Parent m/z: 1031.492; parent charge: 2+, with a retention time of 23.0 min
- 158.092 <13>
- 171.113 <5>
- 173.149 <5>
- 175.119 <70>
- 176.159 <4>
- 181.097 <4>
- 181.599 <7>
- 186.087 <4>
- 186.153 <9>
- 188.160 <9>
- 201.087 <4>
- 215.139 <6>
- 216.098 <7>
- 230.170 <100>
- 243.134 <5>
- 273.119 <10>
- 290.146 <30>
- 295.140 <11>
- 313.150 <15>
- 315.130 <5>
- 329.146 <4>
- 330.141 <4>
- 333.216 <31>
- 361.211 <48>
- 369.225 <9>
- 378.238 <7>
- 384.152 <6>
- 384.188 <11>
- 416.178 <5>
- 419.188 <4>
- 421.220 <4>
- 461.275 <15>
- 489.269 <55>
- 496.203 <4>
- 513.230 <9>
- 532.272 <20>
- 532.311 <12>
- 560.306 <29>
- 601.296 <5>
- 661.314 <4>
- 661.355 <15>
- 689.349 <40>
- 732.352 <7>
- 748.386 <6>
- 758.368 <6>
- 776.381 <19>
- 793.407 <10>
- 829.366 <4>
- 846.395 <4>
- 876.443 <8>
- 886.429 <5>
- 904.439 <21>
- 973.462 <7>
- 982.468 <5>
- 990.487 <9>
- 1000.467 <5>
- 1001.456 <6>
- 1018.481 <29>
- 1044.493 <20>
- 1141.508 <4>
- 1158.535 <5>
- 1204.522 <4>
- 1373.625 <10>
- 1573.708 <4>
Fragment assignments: 175.119: y1 +R; 290.146: y2 +D; 419.188: y3 +E; 532.272: y4 +L; 661.314: y5 +E; 732.352: y6 +A; 846.395: y7 +N; 1044.493: y9 +PT; 1158.535: y10 +N; 1373.625: y12 +SQ; 1573.708: y14 +AE; 361.211: b1 +[+229.1629]-M; 489.269: b2 +Q; 560.306: b3 +A; 689.349: b4 +E; 776.381: b5 +S; 904.439: b6 +Q; 1018.481: b7 +N; 158.092: y1-NH3; 273.119: y2-NH3; 829.366: y7-NH3; 1141.508: y10-NH3; 758.368: b5-H2O; 886.429: b6-H2O; 1000.467: b7-H2O; 1001.456: b7-NH3; 333.216: a1; 461.275: a2; 532.311: a3; 661.355: a4; 748.386: a5; 876.443: a6; 990.487: a7; 186.087: int NA; 201.087: int AE; 215.139: int EL-CO; 216.098: int SQ; 243.134: int EL; 295.140: int NPT-H2O; 313.150: int NPT; 315.130: int NAE; 329.146: int QAE; 330.141: int SQN; 384.188: int PTNA; 416.178: int QAES; 513.230: int PTNAE; 230.170: cleaved tag
Peptide call: [+229.1629]-MQAESQNPTNAELEDR
Estimated probability: 0.99
Modified residues: a TMT 6/10/11-plex tag on the N-terminus; Calculated monoisotopic mass: 2060.9636 Da; Share of listed intensity explained: 88%; Cleavages seen: 14 of 15; From protein: Tankyrase 1 binding protein 1 (Tnks1bp1, D3ZF26); Precursor neutral mass: 2060.969 Da; Order not shown by the fragments: P8-T9

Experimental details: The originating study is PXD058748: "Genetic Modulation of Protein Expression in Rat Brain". The sample was prepared from Rattus norvegicus. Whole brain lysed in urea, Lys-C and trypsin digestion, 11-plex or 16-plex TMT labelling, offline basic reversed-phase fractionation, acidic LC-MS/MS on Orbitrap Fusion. The sample: material: whole brain. The protease used was trypsin. Setup: Orbitrap Fusion, HCD.